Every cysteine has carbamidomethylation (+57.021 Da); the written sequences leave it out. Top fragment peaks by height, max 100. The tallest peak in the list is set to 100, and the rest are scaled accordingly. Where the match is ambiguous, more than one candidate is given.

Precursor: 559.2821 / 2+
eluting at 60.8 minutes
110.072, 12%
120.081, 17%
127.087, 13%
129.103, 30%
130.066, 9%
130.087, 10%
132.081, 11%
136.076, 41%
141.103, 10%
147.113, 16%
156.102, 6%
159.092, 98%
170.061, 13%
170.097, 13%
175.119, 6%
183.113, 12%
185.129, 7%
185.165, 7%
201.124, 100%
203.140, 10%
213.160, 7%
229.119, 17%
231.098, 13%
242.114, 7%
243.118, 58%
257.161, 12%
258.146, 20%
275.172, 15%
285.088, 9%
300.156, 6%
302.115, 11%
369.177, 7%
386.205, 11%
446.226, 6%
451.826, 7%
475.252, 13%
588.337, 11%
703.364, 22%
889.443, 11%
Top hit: DLWDLAEQK
Match probability: 99%
Modifications: none
Calculated mass: 1116.5451 Da
Precursor mass error: +4.0 ppm
Explained intensity: 58%
Bonds covered: 6 of 8
Protein: Biliverdin reductase A (BLVRA, A0A9L0T5K6)
Residues: 204-212
Protein's organism: Equus caballus
Neutral mass: 1116.550 Da
What each peak is: 147.11 y1 | 275.17 y2 | 475.25 y4 | 588.34 y5 | 703.36 y6 | 889.44 y7 | 229.12 b2 | 129.10 y1-H2O | 130.09 y1-NH3 | 257.16 y2-H2O | 258.15 y2-NH3 | 386.21 y3-H2O | 201.12 a2 | 185.13 internal LA | 300.16 internal DLA | 302.12 internal WD | 159.09 imm(W)

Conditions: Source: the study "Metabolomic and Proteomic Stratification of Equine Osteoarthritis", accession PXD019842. The sample was sourced from Equus caballus. The sample: material: synovial fluid; extract: ProteoMiner depleted. Protein digestion was performed with trypsin. Acquired on Q Exactive.